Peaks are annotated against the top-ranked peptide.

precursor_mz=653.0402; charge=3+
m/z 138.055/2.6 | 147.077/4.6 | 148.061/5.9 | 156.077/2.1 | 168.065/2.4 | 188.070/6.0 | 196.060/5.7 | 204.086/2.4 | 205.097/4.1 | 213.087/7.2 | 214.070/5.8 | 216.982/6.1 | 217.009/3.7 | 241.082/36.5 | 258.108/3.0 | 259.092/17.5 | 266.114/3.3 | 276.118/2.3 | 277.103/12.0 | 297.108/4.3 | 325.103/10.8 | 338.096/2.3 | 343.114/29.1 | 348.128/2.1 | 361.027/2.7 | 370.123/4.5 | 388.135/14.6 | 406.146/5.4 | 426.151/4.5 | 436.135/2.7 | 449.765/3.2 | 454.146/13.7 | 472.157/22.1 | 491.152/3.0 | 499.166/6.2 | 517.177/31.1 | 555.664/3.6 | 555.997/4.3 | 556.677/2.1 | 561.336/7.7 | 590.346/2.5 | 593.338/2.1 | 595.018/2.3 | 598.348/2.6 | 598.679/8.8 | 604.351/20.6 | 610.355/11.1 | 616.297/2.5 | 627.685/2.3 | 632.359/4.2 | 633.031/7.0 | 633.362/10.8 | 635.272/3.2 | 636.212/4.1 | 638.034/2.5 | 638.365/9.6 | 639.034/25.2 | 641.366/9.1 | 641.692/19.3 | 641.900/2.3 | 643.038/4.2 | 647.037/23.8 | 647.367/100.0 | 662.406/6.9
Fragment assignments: 147.077 -> y1, 258.108 -> y2-H2O, 259.092 -> y2-NH3, 276.118 -> y2, 449.765 -> b9++, 616.297 -> y5-H2O, 647.037 -> prec-H2O+++, 647.367 -> prec-NH3+++, 662.406 -> b12++
Likeliest peptide: AASVRSAVRRLRETKEQ (strong, 90%)
Chemical formula: C80H145N31O26 | Calculated monoisotopic mass: 1956.0977 Da | Mass error: +0.5 ppm | Cleavages seen: 4 of 16 | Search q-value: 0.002

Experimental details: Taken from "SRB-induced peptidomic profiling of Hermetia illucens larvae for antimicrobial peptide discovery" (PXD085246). Source species: Hermetia illucens. Whole larvae collected 24 h after injection were ground in liquid nitrogen and lysed in 8 M urea with protease inhibitor, sonicated and centrifuged; peptides were collected by ultrafiltration and analysed by EASY-nLC 1200 nanoLC-MS/MS on a Q Exactive HF-X. Sample details: material: whole larvae; time: fifth-instar larvae, 24 h after challenge; treatment: untreated control; extract: 8 M urea lysate, ultrafiltration filtrate (peptides). The workflow contained no protease digestion step. Note that the data were acquired on Q Exactive HF-X with HCD fragmentation.